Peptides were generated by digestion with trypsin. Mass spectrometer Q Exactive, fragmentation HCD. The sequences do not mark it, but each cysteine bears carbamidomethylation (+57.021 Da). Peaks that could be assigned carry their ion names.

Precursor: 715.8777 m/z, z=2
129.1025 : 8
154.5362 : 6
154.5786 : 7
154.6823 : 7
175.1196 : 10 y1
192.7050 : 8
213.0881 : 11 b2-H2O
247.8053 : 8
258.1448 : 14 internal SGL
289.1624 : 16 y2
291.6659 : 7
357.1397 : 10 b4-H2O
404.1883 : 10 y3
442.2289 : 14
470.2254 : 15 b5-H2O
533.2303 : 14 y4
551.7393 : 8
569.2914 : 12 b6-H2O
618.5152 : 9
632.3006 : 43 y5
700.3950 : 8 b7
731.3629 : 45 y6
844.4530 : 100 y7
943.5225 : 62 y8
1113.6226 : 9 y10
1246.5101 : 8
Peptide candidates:
* ETSGLVLVVEDNR (0.99)
Theoretical neutral mass: 1429.7413 Da
Stretches of unproven order: E1-S3, G4-L5